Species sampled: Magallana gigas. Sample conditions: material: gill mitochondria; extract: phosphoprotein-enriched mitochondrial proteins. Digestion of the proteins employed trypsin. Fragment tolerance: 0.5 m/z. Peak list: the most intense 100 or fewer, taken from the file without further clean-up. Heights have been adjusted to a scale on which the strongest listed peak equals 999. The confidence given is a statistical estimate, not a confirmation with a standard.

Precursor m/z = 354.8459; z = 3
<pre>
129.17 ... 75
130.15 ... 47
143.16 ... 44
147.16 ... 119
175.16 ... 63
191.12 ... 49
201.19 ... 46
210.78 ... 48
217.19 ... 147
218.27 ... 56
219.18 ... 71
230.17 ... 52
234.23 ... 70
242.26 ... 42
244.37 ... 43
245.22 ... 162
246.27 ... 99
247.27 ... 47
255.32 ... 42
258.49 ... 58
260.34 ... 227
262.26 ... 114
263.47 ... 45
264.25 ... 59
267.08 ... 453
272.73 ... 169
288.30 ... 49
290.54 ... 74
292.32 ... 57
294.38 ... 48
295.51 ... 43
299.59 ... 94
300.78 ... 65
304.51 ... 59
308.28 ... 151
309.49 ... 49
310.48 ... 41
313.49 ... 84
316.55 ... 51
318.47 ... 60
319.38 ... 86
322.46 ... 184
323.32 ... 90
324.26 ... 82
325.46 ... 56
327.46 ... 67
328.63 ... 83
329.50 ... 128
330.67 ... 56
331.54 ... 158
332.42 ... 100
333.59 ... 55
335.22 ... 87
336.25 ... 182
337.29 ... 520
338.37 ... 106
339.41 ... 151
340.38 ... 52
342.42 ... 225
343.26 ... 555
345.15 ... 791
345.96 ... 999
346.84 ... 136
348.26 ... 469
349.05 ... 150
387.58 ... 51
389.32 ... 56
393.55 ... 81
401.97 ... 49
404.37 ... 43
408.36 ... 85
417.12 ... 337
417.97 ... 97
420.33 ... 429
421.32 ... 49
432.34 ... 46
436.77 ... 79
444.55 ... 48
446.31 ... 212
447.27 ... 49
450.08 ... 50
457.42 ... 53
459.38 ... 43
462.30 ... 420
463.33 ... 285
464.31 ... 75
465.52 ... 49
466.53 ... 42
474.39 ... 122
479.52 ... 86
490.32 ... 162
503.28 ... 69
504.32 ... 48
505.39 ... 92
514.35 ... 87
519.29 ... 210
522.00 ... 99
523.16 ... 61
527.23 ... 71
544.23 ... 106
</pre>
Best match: DNKGEVC[Carbamidomethyl]IK
Conf.: firm, 99%
Share of listed intensity explained: 14%; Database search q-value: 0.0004
Peak annotations: y1 at 147.16, b2 at 230.17, y2 or y4++ at 260.34, b6++ at 322.46, y7++ at 417.12, y3 at 420.33, y3 13C at 421.32, y8++ at 474.39, y4 at 519.29, b5 at 544.23